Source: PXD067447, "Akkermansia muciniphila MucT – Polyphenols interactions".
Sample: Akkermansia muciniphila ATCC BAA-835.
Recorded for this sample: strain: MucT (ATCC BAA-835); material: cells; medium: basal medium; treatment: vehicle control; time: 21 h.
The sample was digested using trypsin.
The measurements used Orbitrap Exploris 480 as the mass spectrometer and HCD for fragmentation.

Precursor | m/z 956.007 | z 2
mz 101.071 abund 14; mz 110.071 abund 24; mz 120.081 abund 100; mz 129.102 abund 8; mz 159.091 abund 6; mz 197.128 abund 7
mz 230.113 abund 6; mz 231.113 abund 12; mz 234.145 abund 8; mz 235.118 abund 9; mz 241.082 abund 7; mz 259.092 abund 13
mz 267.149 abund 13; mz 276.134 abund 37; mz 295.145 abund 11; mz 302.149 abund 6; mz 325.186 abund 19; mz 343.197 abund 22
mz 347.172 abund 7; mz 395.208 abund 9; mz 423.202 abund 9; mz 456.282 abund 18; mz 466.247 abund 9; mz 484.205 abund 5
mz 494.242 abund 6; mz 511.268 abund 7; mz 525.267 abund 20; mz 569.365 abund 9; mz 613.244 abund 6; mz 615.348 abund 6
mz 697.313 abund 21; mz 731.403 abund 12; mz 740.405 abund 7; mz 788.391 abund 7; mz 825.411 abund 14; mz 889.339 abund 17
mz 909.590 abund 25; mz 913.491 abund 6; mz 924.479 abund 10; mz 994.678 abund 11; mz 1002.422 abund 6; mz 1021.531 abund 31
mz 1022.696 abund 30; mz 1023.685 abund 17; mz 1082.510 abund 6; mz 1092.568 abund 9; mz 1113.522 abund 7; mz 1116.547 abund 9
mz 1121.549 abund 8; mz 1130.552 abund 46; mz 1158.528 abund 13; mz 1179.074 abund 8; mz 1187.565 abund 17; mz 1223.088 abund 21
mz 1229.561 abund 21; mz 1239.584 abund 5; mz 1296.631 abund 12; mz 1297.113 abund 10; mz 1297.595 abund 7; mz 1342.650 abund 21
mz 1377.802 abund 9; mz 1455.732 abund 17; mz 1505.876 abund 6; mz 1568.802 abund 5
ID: ITQILLARLPEEQEEE 0.99
Modified residues: none
Explained intensity: 28%
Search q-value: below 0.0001
Source protein: HlyC/CorC family transporter (Amuc_0555, B2UP23)
Residues whose order the peaks leave open: I1-Q3, P10-E12
Ion assignments:
| m/z | ion |
|---|---|
| 101.07 | Q immonium |
| 197.13 | b2-H2O |
| 259.09 | y2-H2O |
| 325.19 | b3-H2O |
| 343.20 | b3 |
| 456.28 | b4 |
| 484.21 | internal PEEQ |
| 569.37 | b5 |
| 613.24 | internal PEEQE |
| 889.34 | y7 |
| 909.59 | b8 |
| 1002.42 | y8 |
| 1158.53 | y9 |
| 1229.56 | y10 |
| 1342.65 | y11 |
| 1377.80 | b12 |
| 1455.73 | y12 |
| 1505.88 | b13 |
| 1568.80 | y13 |